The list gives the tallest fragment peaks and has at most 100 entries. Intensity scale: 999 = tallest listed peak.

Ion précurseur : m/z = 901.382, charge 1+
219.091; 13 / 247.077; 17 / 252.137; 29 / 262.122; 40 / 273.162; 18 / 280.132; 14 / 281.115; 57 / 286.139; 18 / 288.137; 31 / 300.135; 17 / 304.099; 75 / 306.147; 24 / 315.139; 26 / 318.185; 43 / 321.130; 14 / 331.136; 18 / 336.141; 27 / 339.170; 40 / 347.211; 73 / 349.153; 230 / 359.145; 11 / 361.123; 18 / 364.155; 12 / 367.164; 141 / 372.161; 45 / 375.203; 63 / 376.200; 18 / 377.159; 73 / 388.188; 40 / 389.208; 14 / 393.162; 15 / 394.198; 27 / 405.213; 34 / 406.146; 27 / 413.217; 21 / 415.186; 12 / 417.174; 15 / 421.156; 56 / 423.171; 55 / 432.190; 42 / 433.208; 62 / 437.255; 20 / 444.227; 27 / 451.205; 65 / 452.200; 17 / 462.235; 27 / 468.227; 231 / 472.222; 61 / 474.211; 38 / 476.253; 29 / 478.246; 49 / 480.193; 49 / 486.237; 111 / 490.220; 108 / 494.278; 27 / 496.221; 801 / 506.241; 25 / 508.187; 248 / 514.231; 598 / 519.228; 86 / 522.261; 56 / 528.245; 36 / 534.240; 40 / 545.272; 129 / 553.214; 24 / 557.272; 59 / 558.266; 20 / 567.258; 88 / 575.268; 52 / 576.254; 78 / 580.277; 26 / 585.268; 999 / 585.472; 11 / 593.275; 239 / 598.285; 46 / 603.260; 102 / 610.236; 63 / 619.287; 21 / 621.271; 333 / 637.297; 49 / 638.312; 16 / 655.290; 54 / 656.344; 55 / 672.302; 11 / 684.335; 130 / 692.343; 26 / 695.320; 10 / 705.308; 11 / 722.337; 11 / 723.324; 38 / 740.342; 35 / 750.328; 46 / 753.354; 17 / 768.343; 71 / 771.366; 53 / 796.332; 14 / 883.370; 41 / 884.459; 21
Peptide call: DMGFGLFD
Match probability: 99%
PTMs: none
Share of listed intensity explained: 22%
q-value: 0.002
Precursor neutral mass: 900.375 Da
Order not fixed by the main ion series: D1-M2
Annotation: b2 247.077; y2 281.115; b3 304.099; y3 394.198; y4-H2O 433.208; y4 451.205; a5 480.193; b5 508.187; y5-H2O 580.277; a6 593.275; y5 598.285; b6-H2O 603.260; b6 621.271; y6-H2O 637.297; y6 655.290; a7 740.342; b7-H2O 750.328; b7 768.343; p-H2O 883.370

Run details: The sample was sourced from Homo sapiens. Sample conditions: material: pancreatic islets; clinical group: non-diabetic donor; treatment: none (untreated); extract: HLA class I-bound peptides (W6/32 immunoprecipitation). The experiment did not involve protease digestion of the sample. Mass spectrometer: timsTOF SCP.